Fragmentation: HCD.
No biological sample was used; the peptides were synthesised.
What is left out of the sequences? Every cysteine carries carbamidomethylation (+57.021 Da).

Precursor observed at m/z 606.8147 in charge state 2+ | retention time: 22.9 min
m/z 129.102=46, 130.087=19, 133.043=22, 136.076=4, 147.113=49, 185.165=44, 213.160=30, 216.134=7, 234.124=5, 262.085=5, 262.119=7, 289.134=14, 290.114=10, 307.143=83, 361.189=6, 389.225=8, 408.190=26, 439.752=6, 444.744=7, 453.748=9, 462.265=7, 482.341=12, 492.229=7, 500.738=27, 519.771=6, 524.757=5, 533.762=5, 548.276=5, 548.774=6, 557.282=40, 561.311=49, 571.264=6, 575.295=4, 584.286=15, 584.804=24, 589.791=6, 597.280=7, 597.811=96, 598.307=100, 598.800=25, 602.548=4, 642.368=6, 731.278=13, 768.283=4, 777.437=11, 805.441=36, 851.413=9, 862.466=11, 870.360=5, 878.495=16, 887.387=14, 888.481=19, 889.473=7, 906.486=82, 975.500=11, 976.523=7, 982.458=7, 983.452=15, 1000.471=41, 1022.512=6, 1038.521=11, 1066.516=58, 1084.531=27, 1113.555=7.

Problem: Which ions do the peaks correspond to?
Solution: y1 +K 147.113 | y2 +C 307.143 | y3 +T 408.190 | y5 +CY 731.278 | y6 +R 887.387 | y7 +L 1000.471 | y7++ 500.738 | y8 +L 1113.555 | y8++ 557.282 | b2 +VL 213.160 | b4 +LR 482.341 | b6 +CY 805.441 | b7 +T 906.486 | b7++ 453.748 | b8 +C 1066.516 | b8++ 533.762 | y1-H2O 129.102 | y1-NH3 130.087 | y2-H2O 289.134 | y2-NH3 290.114 | y6-NH3 870.360 | y7-H2O 982.458 | y7-NH3 983.452 | y7-NH3++ 492.229 | y8-H2O++ 548.276 | y8-NH3++ 548.774 | b7-H2O 888.481 | b7-H2O++ 444.744 | b8-H2O++ 524.757 | a2 185.165 | a7 878.495 | a8 1038.521 | precursor-H2O++ 597.811 | precursor-NH3++ 598.307 | TC internal 262.085 | immonium C(cam) 133.043 | immonium Y 136.076

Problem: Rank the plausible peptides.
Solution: VLLRCYTCK [99%]

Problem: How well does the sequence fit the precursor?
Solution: Theoretical m/z 606.8150; mass error -0.5 ppm.

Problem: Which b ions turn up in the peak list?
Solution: b2, b4, b6, b7 and b8.